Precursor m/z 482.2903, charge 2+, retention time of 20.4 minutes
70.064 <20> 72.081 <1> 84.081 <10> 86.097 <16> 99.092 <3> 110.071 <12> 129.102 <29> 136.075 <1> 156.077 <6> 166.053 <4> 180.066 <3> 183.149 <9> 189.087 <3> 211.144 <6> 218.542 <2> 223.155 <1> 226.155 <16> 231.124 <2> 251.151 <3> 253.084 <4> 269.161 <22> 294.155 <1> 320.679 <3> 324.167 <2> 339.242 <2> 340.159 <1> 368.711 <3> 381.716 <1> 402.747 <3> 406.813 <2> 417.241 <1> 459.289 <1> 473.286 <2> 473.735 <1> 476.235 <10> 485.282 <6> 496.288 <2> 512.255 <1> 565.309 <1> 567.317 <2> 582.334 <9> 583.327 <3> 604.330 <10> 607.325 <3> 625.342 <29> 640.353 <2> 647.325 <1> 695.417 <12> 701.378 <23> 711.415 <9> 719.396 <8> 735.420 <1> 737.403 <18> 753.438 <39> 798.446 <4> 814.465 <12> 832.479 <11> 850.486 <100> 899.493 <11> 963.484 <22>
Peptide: LPKGGNKHL
Confidence: 0.99
Molecular formula: C43H74N14O11
Calculated monoisotopic mass: 962.5661 Da
Mass error: -0.1 ppm
Intensity explained: 62%
Bond coverage: 6 of 8
Neutral mass: 962.566 Da
Peak labels:
m/z 269.161: y2
m/z 625.342: y6
m/z 753.438: y7
m/z 850.486: y8
m/z 211.144: b2
m/z 339.242: b3
m/z 567.317: b6
m/z 695.417: b7
m/z 832.479: b8
m/z 251.151: y2-H2O
m/z 368.711: y7-NH3++
m/z 417.241: y8-NH3++
m/z 814.465: b8-H2O
m/z 183.149: a2
m/z 473.286: p-H2O++
m/z 226.155: internal PK
m/z 582.334: internal PKGGNK
m/z 70.064: immonium P
m/z 84.081: immonium K-NH3
m/z 86.097: immonium L/I
m/z 110.071: immonium H

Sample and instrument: Origin (species): Homo sapiens. Experimental condition: extract: MHC class I immunoprecipitated peptides. No enzymatic digestion preceded the measurement of these peptides. The peptides were measured on orbitrap.